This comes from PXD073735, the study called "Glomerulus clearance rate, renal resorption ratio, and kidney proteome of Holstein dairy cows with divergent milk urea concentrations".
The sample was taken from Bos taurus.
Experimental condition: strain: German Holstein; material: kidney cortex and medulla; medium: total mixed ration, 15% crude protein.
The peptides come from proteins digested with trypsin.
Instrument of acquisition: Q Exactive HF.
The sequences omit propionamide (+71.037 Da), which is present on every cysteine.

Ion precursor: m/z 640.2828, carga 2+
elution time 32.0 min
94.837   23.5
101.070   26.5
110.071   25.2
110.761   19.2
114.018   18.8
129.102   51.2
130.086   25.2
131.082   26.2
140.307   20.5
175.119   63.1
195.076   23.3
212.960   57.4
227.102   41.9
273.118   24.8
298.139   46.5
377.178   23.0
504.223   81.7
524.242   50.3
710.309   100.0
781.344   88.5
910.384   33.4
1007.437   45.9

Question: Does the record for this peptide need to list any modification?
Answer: No, there is none to report.

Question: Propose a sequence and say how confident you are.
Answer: ASGGPEAADFSDR
How sure: very strong, 99%
Lower-ranked matches: n/a

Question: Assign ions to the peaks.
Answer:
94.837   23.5 [?]
101.070   26.5 [?]
110.071   25.2 [?]
110.761   19.2 [?]
114.018   18.8 [?]
129.102   51.2 [?]
130.086   25.2 [?]
131.082   26.2 [a2]
140.307   20.5 [?]
175.119   63.1 [y1]
195.076   23.3 [?]
212.960   57.4 [?]
227.102   41.9 [internal PE]
273.118   24.8 [b4]
298.139   46.5 [internal PEA]
377.178   23.0 [y3]
504.223   81.7 [y9^2]
524.242   50.3 [y4]
710.309   100.0 [y6]
781.344   88.5 [y7]
910.384   33.4 [y8]
1007.437   45.9 [y9]

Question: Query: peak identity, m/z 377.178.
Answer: The identity of the m/z 377.178 peak is y3: the last 3 residues (SDR), charge 1+.

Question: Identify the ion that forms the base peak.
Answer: At m/z 710.309 the ion is y6, which denotes the last 6 residues (ADFSDR), charge 1+.

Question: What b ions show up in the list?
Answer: b4.

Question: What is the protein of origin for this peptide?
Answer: RNA polymerase II-associated protein 1 (RPAP1, A0JN53), residues 1017 to 1029.